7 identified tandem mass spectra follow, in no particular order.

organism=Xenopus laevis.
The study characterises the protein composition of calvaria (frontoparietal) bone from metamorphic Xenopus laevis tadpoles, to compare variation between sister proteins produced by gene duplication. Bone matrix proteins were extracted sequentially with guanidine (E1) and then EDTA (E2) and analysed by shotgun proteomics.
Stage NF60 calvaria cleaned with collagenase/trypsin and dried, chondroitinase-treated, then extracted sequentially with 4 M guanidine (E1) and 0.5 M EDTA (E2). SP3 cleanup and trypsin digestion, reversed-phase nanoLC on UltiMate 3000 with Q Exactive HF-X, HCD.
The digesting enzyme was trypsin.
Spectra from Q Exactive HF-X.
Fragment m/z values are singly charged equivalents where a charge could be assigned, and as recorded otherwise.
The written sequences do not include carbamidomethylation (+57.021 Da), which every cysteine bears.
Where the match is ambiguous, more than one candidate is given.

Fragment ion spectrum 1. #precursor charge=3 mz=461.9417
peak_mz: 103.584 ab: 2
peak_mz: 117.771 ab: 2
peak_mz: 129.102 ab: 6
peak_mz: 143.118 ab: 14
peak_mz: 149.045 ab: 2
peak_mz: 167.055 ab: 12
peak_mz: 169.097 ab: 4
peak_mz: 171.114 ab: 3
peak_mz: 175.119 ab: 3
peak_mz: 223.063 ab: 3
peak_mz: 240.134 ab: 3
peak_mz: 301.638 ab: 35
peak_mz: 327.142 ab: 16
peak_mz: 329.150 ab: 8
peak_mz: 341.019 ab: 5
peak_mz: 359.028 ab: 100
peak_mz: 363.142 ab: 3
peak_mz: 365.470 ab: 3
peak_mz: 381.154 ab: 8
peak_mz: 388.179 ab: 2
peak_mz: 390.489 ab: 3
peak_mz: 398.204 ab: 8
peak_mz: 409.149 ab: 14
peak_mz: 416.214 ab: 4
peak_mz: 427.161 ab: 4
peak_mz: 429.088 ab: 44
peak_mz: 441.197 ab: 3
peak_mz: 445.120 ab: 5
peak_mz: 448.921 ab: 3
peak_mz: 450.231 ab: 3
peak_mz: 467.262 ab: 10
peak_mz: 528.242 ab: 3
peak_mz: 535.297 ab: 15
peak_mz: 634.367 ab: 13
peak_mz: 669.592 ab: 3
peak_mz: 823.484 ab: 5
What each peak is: y1+ +R = 175.12; y4+ +NVF = 535.30; y5+ +V = 634.37; b2+ +GI = 171.11; a2+ = 143.12
Likeliest peptide: GIPAANLLVNVFR [90%]
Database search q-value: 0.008

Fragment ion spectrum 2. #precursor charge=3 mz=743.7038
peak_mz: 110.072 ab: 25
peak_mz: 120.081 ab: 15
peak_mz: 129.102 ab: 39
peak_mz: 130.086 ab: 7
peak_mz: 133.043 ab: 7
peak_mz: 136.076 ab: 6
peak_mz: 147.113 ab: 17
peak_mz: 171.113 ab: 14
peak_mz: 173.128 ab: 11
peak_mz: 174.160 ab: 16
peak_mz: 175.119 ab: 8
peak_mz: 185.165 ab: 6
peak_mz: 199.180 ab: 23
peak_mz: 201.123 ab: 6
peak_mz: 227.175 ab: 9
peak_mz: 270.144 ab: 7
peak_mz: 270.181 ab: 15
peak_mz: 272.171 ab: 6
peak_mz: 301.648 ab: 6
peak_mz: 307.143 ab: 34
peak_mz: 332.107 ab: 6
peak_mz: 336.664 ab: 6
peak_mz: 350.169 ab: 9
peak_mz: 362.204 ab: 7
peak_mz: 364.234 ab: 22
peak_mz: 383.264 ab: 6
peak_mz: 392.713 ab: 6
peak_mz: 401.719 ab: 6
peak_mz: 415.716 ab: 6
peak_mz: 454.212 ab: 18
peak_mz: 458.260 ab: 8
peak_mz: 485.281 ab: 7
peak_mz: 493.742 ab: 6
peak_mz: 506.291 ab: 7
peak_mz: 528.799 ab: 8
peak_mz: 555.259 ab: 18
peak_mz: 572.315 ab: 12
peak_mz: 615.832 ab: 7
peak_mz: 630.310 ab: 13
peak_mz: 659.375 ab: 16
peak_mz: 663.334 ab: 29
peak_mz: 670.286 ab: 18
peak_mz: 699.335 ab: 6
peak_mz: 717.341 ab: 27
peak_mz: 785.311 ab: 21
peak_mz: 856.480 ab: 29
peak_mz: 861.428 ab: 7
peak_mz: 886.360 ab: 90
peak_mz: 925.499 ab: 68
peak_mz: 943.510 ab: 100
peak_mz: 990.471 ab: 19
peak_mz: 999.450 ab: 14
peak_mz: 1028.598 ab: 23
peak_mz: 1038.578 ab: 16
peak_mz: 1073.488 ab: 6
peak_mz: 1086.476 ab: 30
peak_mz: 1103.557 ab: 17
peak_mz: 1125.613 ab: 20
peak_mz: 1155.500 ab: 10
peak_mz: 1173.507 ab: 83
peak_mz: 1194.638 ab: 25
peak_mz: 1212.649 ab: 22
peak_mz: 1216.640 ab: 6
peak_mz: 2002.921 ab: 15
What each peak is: y1+ +K = 147.11; y2+ +C = 307.14; y3+ +F = 454.21; y4+ +T = 555.26; y5+ +D = 670.29; y6+ +D = 785.31; y7+ +T = 886.36; y8+ +I = 999.45; y9+ +S = 1086.48; y10+ +S = 1173.51; y17+ = 2002.92; b2+ +IL = 227.18; b3+ +H = 364.23; b7+ = 856.48; b8+ +S = 943.51; b9++ +I = 528.80; b10++ +S = 572.32; b11++ +S = 615.83; y1-H2O+ = 129.10; y1-NH3+ = 130.09; y10-H2O+ = 1155.50; b8-H2O+ = 925.50; b9-H2O+ = 1038.58; b10-H2O+ = 1125.61; b11-H2O+ = 1212.65; a2+ = 199.18; internal-SI-CO = 173.13; internal-SI = 201.12; internal-TDD = 332.11; imm(H) = 110.07; imm(F) = 120.08; imm(C(cam)) = 133.04
Likeliest peptide: ILHLQHNSISSITDDTFCK [99%]
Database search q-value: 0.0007 | Protein match: Mimecan (ogn.S, Q66KZ5) | Residues: 231-249 | Organism: Xenopus laevis

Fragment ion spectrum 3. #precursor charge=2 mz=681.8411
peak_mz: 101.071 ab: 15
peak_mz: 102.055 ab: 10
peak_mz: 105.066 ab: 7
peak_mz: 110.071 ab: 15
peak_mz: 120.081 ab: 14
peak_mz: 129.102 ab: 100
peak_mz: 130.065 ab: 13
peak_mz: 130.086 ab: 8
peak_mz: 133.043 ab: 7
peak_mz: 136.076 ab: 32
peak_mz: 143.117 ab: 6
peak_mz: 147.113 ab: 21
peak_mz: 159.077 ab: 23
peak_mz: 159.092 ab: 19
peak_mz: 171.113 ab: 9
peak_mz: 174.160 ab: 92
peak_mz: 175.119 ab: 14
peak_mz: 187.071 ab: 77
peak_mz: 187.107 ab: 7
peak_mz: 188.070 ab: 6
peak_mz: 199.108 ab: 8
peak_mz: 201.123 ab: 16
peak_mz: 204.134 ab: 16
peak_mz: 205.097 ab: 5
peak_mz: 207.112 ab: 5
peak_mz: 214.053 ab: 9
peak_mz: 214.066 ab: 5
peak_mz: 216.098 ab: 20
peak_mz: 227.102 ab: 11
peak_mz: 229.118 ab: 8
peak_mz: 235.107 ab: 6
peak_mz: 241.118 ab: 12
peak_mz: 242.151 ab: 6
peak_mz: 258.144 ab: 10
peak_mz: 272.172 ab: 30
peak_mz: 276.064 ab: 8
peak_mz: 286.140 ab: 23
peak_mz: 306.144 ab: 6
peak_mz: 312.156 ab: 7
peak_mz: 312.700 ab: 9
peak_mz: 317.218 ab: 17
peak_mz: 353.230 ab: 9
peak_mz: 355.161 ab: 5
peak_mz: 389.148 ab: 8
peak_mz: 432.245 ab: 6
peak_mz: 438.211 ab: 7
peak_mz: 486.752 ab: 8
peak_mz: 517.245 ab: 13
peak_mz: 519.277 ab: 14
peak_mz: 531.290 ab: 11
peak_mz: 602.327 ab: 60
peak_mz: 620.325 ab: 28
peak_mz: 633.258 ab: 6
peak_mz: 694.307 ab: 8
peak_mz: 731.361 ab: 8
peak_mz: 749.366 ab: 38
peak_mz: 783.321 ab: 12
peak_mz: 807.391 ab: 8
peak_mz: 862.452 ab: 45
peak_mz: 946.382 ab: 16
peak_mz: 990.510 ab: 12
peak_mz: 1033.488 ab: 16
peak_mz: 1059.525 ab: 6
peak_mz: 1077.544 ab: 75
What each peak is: y1+ +K = 147.11; y2+ +G = 204.13; y3+ +L = 317.22; y4+ +D = 432.25; y5+ +S = 519.28; y6+ +T = 620.33; y7+ +E = 749.37; y8+ +L = 862.45; y9+ +Q = 990.51; y10+ +S = 1077.54; b2+ +DA = 187.07; b3+ +V = 286.14; y1-H2O+ = 129.10; y1-NH3+ = 130.09; y2-NH3+ = 187.11; y7-H2O+ = 731.36; y9-H2O++ = 486.75; y10-H2O+ = 1059.53; b4-H2O+ = 355.16; a2+ = 159.08; a3+ = 258.14; imm(Q) = 101.07; imm(E) = 102.06
Likeliest peptide: DAVSQLETSDLGK [99%]
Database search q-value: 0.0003 | Protein match: Apolipoprotein A-I L homeolog precursor (apoa1.L, Q7ZYS5) | Residues: 51-63 | Organism: Xenopus laevis

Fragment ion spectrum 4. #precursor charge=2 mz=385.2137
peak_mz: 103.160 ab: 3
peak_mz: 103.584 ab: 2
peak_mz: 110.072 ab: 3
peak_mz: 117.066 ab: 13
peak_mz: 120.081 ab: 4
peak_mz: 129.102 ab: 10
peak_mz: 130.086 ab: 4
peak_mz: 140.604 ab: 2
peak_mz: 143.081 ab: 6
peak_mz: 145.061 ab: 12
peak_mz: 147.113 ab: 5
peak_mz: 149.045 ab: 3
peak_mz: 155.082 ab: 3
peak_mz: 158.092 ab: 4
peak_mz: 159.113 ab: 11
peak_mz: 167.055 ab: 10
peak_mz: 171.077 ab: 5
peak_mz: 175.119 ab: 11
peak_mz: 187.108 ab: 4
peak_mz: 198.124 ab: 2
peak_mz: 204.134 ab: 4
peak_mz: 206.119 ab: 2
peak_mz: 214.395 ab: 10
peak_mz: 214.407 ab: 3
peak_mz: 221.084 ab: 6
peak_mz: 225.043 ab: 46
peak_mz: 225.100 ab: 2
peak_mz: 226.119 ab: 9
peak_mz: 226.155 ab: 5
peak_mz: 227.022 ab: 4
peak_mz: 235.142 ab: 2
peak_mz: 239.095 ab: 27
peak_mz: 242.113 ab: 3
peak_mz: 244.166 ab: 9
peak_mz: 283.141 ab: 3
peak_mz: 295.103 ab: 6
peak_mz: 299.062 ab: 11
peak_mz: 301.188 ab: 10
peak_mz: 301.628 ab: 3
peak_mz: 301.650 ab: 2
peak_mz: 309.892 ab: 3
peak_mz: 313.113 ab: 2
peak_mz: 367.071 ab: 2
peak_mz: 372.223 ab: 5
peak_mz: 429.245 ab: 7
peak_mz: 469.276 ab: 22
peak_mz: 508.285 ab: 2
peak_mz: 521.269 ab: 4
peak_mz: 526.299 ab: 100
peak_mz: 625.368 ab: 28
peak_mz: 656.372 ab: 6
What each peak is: y1+ +K = 147.11; y2+ +P = 244.17; y3+ +G = 301.19; y4+ +A = 372.22; y5+ +P = 469.28; y5++ = 235.14; y6+ +G = 526.30; y7+ +V = 625.37; b2+ +GS = 145.06; y1-H2O+ = 129.10; y1-NH3+ = 130.09; y2-H2O+ = 226.16; b3-H2O+ = 226.12; b4-H2O+ = 283.14; a2+ = 117.07; internal-GP = 155.08; internal-SV-CO = 159.11; internal-SV = 187.11
Likeliest peptide: GSVGPAGPK [99%]
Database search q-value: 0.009 | Protein match: Collagen alpha-1(II) chain (col1a1.L, A0A1L8ESC0) | Residues: 498-506 | Organism: Xenopus laevis

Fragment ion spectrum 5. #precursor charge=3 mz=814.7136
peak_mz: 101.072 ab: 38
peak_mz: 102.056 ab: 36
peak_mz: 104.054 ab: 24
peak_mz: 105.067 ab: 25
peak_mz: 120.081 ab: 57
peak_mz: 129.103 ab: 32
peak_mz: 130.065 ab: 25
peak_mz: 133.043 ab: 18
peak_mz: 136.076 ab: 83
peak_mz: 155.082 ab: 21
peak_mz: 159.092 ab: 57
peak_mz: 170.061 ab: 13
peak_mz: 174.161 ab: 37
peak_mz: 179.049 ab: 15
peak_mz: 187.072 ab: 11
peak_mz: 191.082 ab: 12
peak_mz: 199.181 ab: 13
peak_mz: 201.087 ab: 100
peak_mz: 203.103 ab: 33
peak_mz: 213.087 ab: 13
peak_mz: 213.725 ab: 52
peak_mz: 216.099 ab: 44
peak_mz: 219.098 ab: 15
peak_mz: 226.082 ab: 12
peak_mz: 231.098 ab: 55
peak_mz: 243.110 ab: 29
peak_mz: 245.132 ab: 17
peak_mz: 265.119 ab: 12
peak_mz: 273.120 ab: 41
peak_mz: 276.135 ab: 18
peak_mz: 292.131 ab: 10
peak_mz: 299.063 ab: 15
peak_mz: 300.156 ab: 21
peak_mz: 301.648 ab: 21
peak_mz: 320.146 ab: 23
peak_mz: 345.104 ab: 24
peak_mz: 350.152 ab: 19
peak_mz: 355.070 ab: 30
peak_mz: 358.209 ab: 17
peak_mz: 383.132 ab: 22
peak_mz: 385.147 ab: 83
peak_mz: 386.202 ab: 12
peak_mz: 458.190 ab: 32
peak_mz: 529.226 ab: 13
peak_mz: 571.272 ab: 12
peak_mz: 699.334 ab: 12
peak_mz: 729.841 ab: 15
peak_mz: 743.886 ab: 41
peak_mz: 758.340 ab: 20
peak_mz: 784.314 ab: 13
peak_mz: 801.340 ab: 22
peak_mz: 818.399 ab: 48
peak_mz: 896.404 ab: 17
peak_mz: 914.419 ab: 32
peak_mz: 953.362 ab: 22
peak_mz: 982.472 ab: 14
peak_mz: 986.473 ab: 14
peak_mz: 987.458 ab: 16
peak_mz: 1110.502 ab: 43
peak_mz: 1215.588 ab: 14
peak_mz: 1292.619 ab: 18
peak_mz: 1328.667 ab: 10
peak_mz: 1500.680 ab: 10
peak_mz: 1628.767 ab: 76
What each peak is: y2+ +EA = 219.10; y3+ +T = 320.15; b2+ +SQ = 216.10; b3+ +G = 273.12; b4+ +L = 386.20; b8+ = 801.34; b9+ +I = 914.42; y2-H2O+ = 201.09; b8-NH3+ = 784.31; b9-H2O+ = 896.40; a4+ = 358.21; internal-LAD = 300.16; internal-DDN = 345.10; internal-DDNI = 458.19; imm(Q) = 101.07; imm(E) = 102.06; imm(M) = 104.05; imm(C(cam)) = 133.04
Likeliest peptide: SQGLADDNIIILPHTDQCMTEA [90%]
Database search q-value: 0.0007

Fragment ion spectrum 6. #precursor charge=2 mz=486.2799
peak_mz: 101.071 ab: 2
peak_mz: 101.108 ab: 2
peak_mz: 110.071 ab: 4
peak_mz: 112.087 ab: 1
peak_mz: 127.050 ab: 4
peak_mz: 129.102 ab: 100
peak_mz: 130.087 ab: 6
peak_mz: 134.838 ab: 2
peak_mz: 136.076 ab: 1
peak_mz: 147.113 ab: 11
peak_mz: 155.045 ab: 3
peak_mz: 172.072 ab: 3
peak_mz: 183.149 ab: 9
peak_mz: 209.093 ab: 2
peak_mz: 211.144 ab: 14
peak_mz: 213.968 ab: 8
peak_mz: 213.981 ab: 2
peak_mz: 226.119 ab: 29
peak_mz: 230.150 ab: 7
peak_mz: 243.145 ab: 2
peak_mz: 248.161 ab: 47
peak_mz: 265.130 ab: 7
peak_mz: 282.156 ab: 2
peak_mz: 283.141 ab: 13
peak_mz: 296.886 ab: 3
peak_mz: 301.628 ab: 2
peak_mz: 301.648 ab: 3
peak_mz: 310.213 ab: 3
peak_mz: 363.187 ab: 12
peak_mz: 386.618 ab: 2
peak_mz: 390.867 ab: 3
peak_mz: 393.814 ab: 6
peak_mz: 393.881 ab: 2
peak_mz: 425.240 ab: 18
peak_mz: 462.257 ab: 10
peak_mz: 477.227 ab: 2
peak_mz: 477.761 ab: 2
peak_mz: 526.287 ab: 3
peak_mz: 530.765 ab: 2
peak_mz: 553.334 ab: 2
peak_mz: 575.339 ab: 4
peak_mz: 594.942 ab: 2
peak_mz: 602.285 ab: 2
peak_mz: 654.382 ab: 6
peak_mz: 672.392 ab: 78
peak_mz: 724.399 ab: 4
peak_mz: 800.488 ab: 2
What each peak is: y1+ +K = 147.11; y2+ +T = 248.16; y3+ +D = 363.19; y4+ +V = 462.26; y5+ +I = 575.34; y6+ +P = 672.39; y7+ +K = 800.49; b2+ +GN = 172.07; b7+ = 724.40; y1-H2O+ = 129.10; y1-NH3+ = 130.09; y2-H2O+ = 230.15; y6-H2O+ = 654.38; b2-NH3+ = 155.05; b3-H2O+ = 282.16; b3-NH3+ = 283.14; p-NH3++ = 477.76; internal-PI-CO = 183.15; internal-PI = 211.14; internal-NK = 243.15; internal-PIV = 310.21; internal-PIVD = 425.24; internal-PIVDT = 526.29; imm(K) = 101.11
Likeliest peptide: GNKPIVDTK [99%]
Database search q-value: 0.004

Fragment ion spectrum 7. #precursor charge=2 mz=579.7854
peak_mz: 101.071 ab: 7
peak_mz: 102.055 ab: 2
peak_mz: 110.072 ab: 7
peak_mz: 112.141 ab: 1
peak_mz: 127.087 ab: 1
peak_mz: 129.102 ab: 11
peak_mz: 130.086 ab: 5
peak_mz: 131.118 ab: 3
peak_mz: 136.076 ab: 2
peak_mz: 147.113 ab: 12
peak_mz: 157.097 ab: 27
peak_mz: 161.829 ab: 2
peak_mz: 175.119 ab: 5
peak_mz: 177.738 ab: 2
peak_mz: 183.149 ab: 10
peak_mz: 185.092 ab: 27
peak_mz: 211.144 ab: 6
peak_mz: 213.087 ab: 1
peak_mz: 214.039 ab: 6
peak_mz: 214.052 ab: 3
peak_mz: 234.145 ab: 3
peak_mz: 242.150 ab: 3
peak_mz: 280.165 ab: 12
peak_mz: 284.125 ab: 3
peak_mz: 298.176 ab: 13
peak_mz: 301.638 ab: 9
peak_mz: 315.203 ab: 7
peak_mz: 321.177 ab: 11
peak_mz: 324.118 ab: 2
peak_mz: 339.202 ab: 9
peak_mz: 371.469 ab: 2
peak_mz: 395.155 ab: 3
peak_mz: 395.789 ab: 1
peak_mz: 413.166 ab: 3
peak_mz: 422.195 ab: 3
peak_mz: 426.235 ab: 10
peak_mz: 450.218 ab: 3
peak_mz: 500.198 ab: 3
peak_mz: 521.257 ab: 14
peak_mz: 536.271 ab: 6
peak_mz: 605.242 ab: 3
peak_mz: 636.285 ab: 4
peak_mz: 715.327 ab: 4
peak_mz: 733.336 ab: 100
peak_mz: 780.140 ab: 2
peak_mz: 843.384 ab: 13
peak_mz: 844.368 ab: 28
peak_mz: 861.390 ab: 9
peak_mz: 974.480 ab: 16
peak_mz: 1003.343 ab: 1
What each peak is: y1+ +K = 147.11; y2+ +S = 234.15; y3+ +S = 321.18; y4+ +E = 450.22; y5+ +A = 521.26; y6+ +D = 636.29; y7+ +P = 733.34; y8+ +Q = 861.39; y9+ +I = 974.48; y10++ +P = 536.27; b2+ +SP = 185.09; b3+ +I = 298.18; b4+ +Q = 426.24; y1-H2O+ = 129.10; y1-NH3+ = 130.09; y7-H2O+ = 715.33; y8-H2O+ = 843.38; y8-NH3+ = 844.37; y8-H2O++ = 422.20; b3-H2O+ = 280.17; a2+ = 157.10; internal-PI-CO = 183.15; internal-PI = 211.14; internal-PD = 213.09; internal-IQ = 242.15; internal-PDA = 284.13; internal-PIQ = 339.20; internal-PDAE = 413.17; internal-PDAES = 500.20; imm(Q) = 101.07; imm(E) = 102.06
Likeliest peptide: SPIQPDAESSK [99%]
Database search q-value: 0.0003 | Protein match: Neurosecretory protein VGF (LOC108703510, A0A8J0TUR0) | Residues: 144-154 | Organism: Xenopus laevis